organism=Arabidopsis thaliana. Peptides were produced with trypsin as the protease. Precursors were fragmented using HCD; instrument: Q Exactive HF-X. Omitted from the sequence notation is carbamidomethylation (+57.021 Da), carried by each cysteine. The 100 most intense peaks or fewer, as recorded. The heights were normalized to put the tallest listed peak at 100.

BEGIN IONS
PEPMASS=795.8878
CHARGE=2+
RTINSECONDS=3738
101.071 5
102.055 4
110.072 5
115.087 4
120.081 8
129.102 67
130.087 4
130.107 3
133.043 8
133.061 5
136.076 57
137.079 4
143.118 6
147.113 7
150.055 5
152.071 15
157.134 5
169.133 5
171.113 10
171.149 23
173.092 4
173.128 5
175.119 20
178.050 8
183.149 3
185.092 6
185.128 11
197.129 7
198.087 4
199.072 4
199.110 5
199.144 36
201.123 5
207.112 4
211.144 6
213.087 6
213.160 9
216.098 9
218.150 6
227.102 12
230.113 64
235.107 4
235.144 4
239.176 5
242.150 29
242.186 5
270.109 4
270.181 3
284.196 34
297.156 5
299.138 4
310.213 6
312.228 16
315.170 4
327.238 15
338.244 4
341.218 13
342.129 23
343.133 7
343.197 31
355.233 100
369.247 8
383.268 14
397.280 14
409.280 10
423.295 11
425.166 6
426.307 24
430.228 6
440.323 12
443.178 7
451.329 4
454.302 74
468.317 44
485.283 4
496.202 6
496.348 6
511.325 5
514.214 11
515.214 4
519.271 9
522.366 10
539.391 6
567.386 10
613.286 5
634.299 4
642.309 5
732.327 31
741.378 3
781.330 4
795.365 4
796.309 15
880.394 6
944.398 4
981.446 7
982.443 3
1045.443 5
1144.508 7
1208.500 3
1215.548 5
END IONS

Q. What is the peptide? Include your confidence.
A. VVLAYTYM[Oxidation]DACIR - 0.99

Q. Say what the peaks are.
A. 133.04 = immonium C(cam) | 136.08 = immonium Y | 137.08 = immonium Y iso1 | 171.15 = a2+ | 175.12 = y1+ | 199.14 = b2+ | 312.23 = b3+ | 383.27 = b4+ | 514.21 = y8-H2O++ | 519.27 = y4+ | 634.30 = y5+ | 781.33 = y6+ | 880.39 = y7-CH4SO+ | 944.40 = y7+ | 981.45 = y8-CH4SO+ | 982.44 = y8-CH4SO+ iso1 | 1045.44 = y8+ | 1144.51 = y9-CH4SO+ | 1208.50 = y9+ | 1215.55 = y10-CH4SO+

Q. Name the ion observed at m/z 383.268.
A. m/z 383.268 is due to b4+, that is, the first 4 residues (VVLA), charge 1+.

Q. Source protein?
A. Pectinesterase 31 (PME31, Q9LVQ0), residues 230 to 242 (shared; other genes: 1).

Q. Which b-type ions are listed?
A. b2, b3 and b4.

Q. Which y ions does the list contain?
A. y1, y4, y5, y6, y7, y8 and y9.